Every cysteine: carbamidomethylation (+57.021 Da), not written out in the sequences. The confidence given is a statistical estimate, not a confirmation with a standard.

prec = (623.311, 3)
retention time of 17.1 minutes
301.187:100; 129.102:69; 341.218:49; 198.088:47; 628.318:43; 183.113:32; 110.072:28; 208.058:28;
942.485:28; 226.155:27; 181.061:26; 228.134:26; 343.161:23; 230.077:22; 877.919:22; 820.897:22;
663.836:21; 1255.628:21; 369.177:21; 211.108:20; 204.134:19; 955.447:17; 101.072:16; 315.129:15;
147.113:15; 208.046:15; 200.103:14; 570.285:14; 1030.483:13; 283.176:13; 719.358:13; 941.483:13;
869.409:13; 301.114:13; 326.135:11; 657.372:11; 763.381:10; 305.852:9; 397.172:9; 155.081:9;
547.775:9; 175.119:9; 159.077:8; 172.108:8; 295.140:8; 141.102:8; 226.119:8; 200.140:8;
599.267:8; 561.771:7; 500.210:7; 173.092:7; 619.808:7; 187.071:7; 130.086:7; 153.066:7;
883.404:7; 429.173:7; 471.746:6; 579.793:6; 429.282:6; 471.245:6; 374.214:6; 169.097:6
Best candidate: LNDAQAPKEEDNNKPGK
How sure: 99%
Modifications: none | Elemental formula: C77H126N24O30 | Monoisotopic mass: 1866.9072 Da | Intensity explained: 63% | Cleavages seen: 12 of 16 | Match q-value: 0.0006 | From protein: Immunoglobulin G-binding protein A (spa, P38507) | Precursor neutral mass: 1866.911 Da | Residues the ladder does not order: A4-Q5, E9-D11
Marked peaks:
y3	301.187
y1-H2O	129.102
y11(2+)	628.318
int. PK	226.155
b2	228.134
b3	343.161
int. ND	230.077
y16(2+)	877.919
y15(2+)	820.897
y12(2+)	663.836
y11	1255.628
b2-NH3	211.108
y2	204.134
immonium Q	101.072
int. DAQ	315.129
y1	147.113
int. AQ	200.103
y9	1030.483
y3-H2O	283.176
y13-NH3(2+)	719.358
y16-NH3(2+)	869.409
int. NDA	301.114
b3-NH3	326.135
y6	657.372
y14(2+)	763.381
b4-NH3	397.172
int. PG	155.081
int. DA-CO	159.077
int. AQ-CO	172.108
int. AP-CO	141.102
a2	200.140
int. PKEED	599.267
y11-NH3(2+)	619.808
int. DA	187.071
y1-NH3	130.086
int. NDAQ	429.173
y10(2+)	579.793
y4	429.282
int. AP	169.097

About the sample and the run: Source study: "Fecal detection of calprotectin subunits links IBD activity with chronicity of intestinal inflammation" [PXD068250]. The biological material was derived from Homo sapiens. Digestion enzyme: trypsin. MS instrument: Orbitrap Eclipse | fragmentation: HCD.